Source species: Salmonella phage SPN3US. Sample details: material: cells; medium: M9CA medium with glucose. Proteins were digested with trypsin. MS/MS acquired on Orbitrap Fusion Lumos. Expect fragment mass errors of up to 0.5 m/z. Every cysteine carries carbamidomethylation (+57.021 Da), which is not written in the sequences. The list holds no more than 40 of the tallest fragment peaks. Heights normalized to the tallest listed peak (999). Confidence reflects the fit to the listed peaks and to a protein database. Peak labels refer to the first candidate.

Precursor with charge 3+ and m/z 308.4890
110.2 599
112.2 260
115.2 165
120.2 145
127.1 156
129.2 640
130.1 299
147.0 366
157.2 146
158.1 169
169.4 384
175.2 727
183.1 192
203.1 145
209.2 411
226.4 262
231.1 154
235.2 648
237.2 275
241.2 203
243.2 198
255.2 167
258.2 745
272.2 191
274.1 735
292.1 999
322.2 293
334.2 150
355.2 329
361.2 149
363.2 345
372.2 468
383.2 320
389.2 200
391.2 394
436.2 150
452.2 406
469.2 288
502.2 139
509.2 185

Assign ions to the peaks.
175.2: y1 +R, 322.2: y2 +M[Oxidation], 436.2: y3 +N, 292.1: b3 +GPH, 391.2: b4 +V, 157.2: y1-H2O, 158.1: y1-NH3, 127.1: a2, 110.2: immonium H

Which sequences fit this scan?
GPHVPNM[Oxidation]R 95%

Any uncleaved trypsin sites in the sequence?
No, none.